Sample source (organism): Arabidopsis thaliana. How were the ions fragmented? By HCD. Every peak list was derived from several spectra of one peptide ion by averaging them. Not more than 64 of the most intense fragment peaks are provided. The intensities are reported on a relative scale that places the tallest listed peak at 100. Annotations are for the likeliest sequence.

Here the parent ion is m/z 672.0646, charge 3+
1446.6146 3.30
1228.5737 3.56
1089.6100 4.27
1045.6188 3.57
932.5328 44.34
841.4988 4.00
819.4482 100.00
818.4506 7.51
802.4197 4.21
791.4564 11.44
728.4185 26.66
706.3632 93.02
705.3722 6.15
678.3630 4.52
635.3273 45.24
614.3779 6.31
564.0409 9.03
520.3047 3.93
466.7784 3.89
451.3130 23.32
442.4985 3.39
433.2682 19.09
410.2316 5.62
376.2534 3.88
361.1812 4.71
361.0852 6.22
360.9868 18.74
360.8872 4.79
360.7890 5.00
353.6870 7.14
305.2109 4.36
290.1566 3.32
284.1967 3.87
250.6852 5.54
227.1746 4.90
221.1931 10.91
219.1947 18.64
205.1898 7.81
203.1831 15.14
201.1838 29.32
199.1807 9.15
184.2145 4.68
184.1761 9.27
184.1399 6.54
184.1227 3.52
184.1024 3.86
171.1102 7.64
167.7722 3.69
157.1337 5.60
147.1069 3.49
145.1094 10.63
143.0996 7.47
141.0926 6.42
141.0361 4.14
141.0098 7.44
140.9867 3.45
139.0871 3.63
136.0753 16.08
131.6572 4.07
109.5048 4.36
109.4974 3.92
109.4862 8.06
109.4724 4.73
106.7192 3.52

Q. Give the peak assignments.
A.
ion	m/z
b5+	819.4482
b4+	706.3632
b3+	635.3273
b6+	932.5328
y4+	728.4185
y1+	451.3130
b1+	433.2682
imm Y	136.0753
y13++	791.4564
IL-CO internal	199.1807
LG internal	171.1102
y2+	614.3779
IL internal	227.1746
a4+	678.3630
whole tag	305.2109
b5-NH3+	802.4197
y5+	841.4988
b2+	520.3047
LLG internal	284.1967
b7+	1045.6188

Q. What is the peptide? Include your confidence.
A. [+304.2054]-QSDAILLGAIGGYK[+304.2054]
How sure: near certain, 99%